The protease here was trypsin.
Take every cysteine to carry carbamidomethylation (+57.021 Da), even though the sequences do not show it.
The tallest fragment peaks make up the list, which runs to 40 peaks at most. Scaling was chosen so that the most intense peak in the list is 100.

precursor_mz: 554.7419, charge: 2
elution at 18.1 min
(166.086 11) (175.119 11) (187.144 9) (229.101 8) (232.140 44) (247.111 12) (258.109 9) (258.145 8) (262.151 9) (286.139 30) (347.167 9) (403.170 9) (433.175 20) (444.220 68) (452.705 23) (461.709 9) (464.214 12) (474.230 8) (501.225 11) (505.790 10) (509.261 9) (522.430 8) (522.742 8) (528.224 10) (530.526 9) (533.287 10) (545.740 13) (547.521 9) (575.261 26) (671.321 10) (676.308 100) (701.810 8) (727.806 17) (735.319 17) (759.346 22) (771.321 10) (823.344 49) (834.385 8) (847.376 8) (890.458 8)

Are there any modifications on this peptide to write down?
Yes, the peptide carries oxidation on M4.

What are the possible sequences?
ADVM[+15.9949]TMPDGR, probability 0.99

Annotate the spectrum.
y1 = 175.119 | y2 = 232.140 | y3 = 347.167 | y4 = 444.220 | y5 = 575.261 | y6 = 676.308 | y7 = 823.344 | y8^2+ = 461.709 | b3 = 286.139 | b4 = 433.175 | y7-64 = 759.346 | y7-18^2+ = 403.170 | y8-18^2+ = 452.705 | a3 = 258.145 | precursor-64^2+ = 522.742 | precursor-18^2+ = 545.740 | int(MP) = 229.101 | int(VM[+15.9949]) = 247.111

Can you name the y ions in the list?
y1, y2, y3, y4, y5, y6, y7 and y8.

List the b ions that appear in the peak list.
b3 and b4.

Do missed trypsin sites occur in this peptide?
Zero.

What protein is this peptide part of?
RNA recognition motif-containing protein (TGME49_262620, A0A125YHM2), residues 244 to 253.